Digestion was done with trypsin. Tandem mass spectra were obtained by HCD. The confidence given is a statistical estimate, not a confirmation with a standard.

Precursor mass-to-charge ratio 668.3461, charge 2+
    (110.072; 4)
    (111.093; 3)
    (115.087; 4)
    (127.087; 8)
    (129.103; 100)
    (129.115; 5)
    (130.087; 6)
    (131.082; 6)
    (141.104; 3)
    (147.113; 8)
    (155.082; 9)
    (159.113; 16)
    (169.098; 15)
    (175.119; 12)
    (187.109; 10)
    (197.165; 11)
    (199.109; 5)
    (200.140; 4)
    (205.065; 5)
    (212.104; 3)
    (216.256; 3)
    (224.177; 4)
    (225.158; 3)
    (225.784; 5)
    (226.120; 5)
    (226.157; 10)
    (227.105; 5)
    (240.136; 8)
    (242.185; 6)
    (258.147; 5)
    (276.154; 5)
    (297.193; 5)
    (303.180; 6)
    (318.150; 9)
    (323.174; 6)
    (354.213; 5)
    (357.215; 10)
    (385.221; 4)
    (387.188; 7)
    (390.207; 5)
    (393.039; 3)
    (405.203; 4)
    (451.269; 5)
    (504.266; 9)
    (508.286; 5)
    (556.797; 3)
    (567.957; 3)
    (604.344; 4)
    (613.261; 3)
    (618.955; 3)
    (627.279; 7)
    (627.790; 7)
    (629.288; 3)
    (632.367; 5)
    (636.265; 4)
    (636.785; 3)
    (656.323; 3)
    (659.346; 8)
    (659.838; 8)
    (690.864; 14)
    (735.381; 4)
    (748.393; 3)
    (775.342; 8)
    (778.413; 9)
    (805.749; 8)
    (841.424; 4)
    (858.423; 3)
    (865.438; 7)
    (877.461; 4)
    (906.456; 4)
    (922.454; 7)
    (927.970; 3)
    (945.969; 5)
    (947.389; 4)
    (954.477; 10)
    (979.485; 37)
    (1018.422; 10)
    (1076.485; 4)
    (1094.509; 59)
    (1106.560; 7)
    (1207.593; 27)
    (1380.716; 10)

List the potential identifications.
KLDGGSSSTLTNR
Posterior probability: 99%

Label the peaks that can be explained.
175.119 = y1, 390.207 = y3, 604.344 = y5, 778.413 = y7, 865.438 = y8, 922.454 = y9, 979.485 = y10, 1094.509 = y11, 1207.593 = y12, 242.185 = b2, 357.215 = b3, 1076.485 = y11-H2O, 224.177 = b2-H2O, 225.158 = b2-NH3, 659.346 = parent-H2O(2+), 659.838 = parent-NH3(2+), 129.115 = immonium R

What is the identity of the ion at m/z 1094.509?
At m/z 1094.509: y11, corresponding to the last 11 residues (DGGSSSTLTNR), charge 1+.

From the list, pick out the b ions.
b2 and b3.